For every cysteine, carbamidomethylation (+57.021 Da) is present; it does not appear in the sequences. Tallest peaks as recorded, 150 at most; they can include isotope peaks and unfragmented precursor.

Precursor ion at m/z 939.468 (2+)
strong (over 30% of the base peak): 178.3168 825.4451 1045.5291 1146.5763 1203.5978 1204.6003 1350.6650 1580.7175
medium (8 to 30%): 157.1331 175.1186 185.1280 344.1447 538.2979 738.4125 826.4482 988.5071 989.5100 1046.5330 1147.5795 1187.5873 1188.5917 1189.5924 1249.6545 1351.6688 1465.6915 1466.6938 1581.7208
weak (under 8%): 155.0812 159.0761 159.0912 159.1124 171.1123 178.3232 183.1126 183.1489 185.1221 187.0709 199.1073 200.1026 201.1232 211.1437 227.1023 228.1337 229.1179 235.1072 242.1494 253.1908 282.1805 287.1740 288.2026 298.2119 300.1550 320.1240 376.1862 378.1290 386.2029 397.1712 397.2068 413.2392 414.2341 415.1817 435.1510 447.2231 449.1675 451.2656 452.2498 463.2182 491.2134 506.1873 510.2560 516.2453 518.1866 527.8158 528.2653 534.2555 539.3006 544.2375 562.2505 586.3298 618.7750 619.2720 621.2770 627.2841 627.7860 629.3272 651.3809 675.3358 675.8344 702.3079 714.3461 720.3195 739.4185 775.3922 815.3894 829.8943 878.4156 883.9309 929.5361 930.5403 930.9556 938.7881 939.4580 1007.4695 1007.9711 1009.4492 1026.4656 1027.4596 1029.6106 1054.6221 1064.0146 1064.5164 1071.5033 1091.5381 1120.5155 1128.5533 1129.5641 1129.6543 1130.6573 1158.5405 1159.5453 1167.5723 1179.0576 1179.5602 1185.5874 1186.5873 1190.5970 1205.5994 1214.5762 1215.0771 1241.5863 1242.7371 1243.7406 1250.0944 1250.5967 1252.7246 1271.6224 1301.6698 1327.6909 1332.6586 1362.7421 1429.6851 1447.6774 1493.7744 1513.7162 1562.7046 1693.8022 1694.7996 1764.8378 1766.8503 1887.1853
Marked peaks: y1 = 175.12, y2 = 288.20, y3 = 451.27, y4 = 538.30, y5 = 651.38, y6 = 738.41, y7 = 825.45, y8 = 988.51, y9 = 1045.53, y10 = 1146.58, y11 = 1203.60, y12 = 1350.67, y13 = 1465.69, y14 = 1580.72, y15 = 1693.80, y16 = 1764.84, b2 = 185.13, b3 = 298.21, b4 = 413.24, b5 = 528.27, b6 = 675.34, y11-H2O = 1185.59, y12-H2O = 1332.66, y13-H2O = 1447.68, y14-H2O = 1562.70, b5-H2O = 510.26, b7-H2O = 714.35, b8-H2O = 815.39, a2 = 157.13, prec-NH3^2 = 930.96, GT internal = 159.08, SL-H2O internal = 183.11, SL internal = 201.12, LD internal = 229.12, ALD internal = 300.16, DFG internal = 320.12, LDD internal = 344.14, DDF internal = 378.13, ALDD internal = 415.18, DDFG internal = 435.15, LDDF internal = 491.21, y4 M+1 = 539.30, y6 M+1 = 739.42, y7 M+1 = 826.45, y8 M+1 = 989.51, y9 M+1 = 1046.53, y10 M+1 = 1147.58, y11-H2O M+1 = 1186.59, y11 M+1 = 1204.60, y11 M+2 = 1205.60, y12 M+1 = 1351.67, y13 M+1 = 1466.69, y14 M+1 = 1581.72, y15 M+1 = 1694.80
Best hit: LALDDFGTGYSSLSYLR
Conf.: 0.85
Runners-up: LAIDDFGTGYSSLSYLR (0.10)
These differ only by I and L, which have the same mass.
Chemical formula: C85H128N20O28; Theoretical neutral mass: 1876.9207 Da; Measured neutral mass: 1876.921 Da

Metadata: The digest was prepared with trypsin. Method used for fragmentation: HCD.